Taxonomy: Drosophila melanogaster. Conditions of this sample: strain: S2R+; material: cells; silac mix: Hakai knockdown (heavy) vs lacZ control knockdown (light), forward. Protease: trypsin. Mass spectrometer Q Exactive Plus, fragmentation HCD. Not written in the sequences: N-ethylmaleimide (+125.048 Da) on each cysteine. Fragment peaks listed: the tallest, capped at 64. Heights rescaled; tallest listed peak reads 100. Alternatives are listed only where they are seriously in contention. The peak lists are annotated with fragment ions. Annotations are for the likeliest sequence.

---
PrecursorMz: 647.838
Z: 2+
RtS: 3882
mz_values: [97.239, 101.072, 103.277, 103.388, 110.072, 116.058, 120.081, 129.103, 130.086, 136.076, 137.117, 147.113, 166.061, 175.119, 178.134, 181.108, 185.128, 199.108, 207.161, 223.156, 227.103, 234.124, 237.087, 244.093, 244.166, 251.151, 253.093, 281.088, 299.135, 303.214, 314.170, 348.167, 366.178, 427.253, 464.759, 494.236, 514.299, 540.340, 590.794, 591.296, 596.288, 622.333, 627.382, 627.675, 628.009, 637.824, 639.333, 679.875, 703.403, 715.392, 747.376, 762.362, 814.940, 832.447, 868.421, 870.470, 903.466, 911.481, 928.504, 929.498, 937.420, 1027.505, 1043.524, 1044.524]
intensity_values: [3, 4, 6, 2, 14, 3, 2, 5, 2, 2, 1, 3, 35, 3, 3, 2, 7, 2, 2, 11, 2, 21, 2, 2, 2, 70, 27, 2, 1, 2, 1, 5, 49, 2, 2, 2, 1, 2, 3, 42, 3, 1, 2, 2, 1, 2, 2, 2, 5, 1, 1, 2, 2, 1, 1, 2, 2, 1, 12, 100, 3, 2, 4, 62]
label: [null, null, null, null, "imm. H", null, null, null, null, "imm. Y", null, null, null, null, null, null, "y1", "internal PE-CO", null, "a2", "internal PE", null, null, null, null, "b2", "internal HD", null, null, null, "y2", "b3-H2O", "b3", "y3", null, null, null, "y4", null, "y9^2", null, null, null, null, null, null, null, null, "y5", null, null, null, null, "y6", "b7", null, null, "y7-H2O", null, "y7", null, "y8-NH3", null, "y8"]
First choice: IHDPEYLIER(+10.01) 99%
Mods: a heavy SILAC label on R10
Chemical formula: C52[13C]6H89N11[15N]4O18
Monoisotopic mass: 1293.6593 Da
From protein: Aspartate--tRNA ligase, cytoplasmic (AspRS, Q9XYM1)
Taxon: Drosophila melanogaster
Neutral mass: 1293.661 Da
Order not shown by the fragments: none